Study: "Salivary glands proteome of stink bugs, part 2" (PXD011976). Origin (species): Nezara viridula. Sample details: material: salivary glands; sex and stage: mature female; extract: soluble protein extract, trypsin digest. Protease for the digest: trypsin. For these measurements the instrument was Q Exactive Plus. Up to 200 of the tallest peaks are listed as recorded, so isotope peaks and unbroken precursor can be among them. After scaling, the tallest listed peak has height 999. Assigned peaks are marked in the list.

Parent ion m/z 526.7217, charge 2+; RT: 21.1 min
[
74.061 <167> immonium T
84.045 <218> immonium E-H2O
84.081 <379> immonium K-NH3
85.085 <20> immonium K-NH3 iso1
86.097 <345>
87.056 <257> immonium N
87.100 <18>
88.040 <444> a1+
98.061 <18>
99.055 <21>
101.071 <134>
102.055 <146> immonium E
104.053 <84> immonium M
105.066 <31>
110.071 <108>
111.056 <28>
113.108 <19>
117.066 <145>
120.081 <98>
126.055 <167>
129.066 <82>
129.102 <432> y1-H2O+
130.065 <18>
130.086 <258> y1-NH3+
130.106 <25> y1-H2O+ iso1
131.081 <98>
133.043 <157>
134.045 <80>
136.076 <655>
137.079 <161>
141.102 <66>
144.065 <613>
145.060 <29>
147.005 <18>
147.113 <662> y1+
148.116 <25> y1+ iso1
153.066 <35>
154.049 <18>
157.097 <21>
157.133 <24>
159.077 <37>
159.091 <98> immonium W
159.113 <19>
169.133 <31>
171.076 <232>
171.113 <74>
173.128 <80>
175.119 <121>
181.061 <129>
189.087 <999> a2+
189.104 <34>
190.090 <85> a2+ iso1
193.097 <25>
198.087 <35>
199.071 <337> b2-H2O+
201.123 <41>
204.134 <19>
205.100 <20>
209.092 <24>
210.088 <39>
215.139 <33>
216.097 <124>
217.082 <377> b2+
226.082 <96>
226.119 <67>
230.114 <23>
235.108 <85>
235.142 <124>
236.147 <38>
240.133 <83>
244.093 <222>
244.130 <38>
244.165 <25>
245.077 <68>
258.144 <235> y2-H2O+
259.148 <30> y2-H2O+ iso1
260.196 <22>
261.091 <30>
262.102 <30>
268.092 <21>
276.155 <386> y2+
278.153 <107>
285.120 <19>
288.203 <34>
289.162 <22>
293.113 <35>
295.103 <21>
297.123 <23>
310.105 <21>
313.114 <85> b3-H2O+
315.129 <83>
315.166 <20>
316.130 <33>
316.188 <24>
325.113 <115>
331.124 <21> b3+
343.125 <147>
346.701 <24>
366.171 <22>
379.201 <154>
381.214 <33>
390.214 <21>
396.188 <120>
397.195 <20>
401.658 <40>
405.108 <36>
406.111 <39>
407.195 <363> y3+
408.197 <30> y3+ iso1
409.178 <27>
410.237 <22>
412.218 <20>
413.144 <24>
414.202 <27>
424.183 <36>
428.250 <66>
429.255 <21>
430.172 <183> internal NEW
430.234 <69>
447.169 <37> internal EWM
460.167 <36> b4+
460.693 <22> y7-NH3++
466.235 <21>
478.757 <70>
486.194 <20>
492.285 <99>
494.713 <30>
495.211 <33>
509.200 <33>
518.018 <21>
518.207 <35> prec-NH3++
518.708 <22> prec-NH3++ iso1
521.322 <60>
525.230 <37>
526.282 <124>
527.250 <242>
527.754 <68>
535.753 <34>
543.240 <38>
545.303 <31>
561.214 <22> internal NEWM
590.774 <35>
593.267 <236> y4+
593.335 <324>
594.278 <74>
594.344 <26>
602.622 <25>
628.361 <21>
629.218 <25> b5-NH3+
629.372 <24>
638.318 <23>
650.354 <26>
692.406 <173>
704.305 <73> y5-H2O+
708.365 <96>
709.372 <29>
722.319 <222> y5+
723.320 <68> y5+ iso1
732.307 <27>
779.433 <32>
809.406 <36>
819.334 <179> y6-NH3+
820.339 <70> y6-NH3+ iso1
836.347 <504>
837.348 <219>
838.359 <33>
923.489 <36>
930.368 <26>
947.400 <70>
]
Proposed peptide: DTNEWMEK
ID confidence: secure, 99%
PTMs: none; Elemental formula: C44H65N11O17S; Theoretical neutral mass: 1051.4281 Da; Precursor error: +0.7 ppm; Explained intensity: 43%; Residues whose order the peaks leave open: D1-T2